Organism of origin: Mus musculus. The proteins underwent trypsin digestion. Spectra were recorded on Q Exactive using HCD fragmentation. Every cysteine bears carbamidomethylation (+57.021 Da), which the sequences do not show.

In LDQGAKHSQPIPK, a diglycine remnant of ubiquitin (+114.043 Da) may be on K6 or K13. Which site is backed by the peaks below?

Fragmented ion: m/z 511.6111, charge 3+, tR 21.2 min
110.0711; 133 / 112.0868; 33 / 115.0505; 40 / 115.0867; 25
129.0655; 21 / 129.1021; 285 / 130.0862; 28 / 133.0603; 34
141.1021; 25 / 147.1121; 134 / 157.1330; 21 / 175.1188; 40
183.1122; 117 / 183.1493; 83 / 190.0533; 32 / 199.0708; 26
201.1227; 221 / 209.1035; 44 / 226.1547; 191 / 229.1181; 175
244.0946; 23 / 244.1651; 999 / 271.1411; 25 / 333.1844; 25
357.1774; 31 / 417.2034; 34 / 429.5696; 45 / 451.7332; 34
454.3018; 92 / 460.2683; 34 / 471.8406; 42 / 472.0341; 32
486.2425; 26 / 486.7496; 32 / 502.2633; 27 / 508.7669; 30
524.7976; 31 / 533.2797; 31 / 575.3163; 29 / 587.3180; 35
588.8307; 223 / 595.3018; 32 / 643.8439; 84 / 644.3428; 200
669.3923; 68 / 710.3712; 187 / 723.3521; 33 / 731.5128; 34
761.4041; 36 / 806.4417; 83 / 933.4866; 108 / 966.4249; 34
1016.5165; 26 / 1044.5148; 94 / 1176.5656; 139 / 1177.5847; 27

With the modification at K6, the peptide reads LDQGAK[+114.0429]HSQPIPK. On the basis of y1 at 147.1121, y2 at 244.1651 and b10 at 1176.5656, the site that fits is K6, not K13.

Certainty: 99%
Assigned peaks: y1 147.1121, y2 244.1651, y4 454.3018, y6 669.3923, y7 806.4417, y8^2 524.7976, y10^2 588.8307, y12^2 710.3712, b2 229.1181, b3 357.1774, b10 1176.5656, y1-H2O 129.1021, y1-NH3 130.0862, y2-H2O 226.1547, y11-H2O^2 643.8439, y11-NH3^2 644.3428, a2 201.1227, internal GA 129.0655, internal DQ 244.0946, immonium H 110.0711